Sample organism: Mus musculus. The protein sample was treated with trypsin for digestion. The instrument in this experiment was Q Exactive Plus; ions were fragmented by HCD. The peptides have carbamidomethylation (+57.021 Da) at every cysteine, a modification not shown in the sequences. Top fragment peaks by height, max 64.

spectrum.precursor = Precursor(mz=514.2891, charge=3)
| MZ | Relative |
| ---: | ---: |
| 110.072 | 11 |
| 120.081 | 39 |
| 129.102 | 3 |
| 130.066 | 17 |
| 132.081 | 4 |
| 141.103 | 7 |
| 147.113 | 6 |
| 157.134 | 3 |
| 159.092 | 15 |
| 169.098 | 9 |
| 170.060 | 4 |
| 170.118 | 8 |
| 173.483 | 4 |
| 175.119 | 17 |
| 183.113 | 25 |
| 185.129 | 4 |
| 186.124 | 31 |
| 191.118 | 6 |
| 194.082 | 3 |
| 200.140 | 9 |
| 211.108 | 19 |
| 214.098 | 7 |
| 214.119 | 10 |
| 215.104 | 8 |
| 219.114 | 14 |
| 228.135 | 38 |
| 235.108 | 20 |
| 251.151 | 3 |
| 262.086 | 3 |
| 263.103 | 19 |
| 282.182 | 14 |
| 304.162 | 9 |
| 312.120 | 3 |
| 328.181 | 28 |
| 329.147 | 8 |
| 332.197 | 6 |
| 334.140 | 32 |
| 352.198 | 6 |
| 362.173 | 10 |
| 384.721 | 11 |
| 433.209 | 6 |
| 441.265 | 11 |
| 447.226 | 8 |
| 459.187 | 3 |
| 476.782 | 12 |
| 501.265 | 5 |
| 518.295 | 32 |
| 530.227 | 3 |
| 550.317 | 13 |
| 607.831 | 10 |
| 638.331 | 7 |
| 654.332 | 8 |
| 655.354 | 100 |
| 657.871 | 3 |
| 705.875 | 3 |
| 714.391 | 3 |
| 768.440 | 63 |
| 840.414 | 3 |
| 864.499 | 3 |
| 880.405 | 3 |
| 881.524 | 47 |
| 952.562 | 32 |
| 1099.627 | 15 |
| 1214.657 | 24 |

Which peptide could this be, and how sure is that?
LNVDFALIHK[hydroxyisobutyryl]ER, probable

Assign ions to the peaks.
{"110.072": "immonium H", "120.081": "immonium F", "157.134": "AL-CO internal", "175.119": "y1", "185.129": "AL internal", "186.124": "NV-CO internal", "191.118": "FA-CO internal", "200.140": "a2", "211.108": "b2-NH3", "214.119": "NV internal", "215.104": "VD internal", "219.114": "FA internal", "228.135": "b2", "235.108": "DF-CO internal", "251.151": "IH internal", "263.103": "DF internal", "304.162": "y2", "328.181": "y4^2", "329.147": "NVD internal", "332.197": "FAL internal", "334.140": "DFA internal", "352.198": "HK[hydroxyisobutyryl] internal", "362.173": "VDF internal", "384.721": "y5^2", "433.209": "VDFA internal", "441.265": "y6^2", "447.226": "DFAL internal", "476.782": "y7^2", "501.265": "y3-NH3", "518.295": "y3", "550.317": "y8^2", "607.831": "y9^2", "638.331": "y4-NH3", "655.354": "y4", "705.875": "y11-NH3^2", "714.391": "y11^2", "768.440": "y5", "864.499": "y6-NH3", "881.524": "y6", "952.562": "y7", "1099.627": "y8", "1214.657": "y9"}

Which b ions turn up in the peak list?
b2.

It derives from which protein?
Ribose-phosphate pyrophosphokinase 1 (Prps1, Q9D7G0), residues 185 to 196 (not unique: other genes encoding it, 2).

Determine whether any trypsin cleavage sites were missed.
None were missed.

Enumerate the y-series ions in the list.
y1, y2, y3, y4, y5, y6, y7, y8, y9 and y11.